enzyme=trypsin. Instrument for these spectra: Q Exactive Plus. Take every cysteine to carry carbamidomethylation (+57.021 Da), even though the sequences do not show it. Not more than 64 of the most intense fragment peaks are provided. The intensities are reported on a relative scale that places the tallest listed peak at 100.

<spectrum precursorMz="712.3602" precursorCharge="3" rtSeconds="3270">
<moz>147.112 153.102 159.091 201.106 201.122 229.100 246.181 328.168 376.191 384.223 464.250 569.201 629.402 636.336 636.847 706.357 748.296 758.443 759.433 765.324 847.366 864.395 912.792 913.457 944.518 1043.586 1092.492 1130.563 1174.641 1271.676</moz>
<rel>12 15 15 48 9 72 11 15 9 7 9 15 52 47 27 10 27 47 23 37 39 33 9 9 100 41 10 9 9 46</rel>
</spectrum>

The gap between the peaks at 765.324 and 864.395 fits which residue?
Taking the difference yields 99.071, in agreement with valine (V), residue mass 99.068.

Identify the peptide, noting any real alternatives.
YM[Oxidation]NSGPVVPMVWEGLNVVK [99%]

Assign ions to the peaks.
y1: 147.112
imm. W: 159.091
PM-CO internal: 201.106
PM internal: 229.100
y2: 246.181
VPM internal: 328.168
GLNV internal: 384.223
y8-NH3(2+): 464.250
b5: 569.201
y6: 629.402
y11(2+): 636.336
precursor-H2O(3+): 706.357
b7-NH3: 748.296
y7: 758.443
b7: 765.324
b8-NH3: 847.366
b8: 864.395
y8: 944.518
y9: 1043.586
b10: 1092.492
y10: 1174.641
y11: 1271.676

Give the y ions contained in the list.
y1, y2, y6, y7, y8, y9, y10 and y11.

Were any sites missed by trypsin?
No.